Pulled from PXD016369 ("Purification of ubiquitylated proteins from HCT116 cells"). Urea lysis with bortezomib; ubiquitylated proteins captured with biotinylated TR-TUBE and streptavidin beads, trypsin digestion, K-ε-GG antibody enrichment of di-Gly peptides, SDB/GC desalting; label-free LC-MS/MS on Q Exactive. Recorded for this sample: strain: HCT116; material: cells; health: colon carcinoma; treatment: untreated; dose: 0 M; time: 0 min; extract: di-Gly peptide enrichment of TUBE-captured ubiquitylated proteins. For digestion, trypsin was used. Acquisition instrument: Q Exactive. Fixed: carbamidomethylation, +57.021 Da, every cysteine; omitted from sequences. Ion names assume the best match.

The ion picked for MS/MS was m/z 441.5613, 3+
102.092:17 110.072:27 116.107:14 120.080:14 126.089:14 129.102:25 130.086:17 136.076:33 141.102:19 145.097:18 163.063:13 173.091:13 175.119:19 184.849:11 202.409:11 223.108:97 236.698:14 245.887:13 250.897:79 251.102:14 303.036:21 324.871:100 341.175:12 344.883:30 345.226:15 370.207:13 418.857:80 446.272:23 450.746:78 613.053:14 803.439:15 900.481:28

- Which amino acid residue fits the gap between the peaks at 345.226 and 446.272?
  Gap of 101.046 observed, consistent with residue mass 101.048 for threonine (T).

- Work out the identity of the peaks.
  y1 +R = 175.119; y3 +GI = 345.226; y4 +T = 446.272; y6 +DK[+114.0429] = 803.439; y7 +P = 900.481; y7²⁺ = 450.746; b2 +SY = 251.102; a2 = 223.108; Imm-Y = 136.076

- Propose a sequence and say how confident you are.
  1) SYTAPDK[+114.0429]TGIR - firm, 99%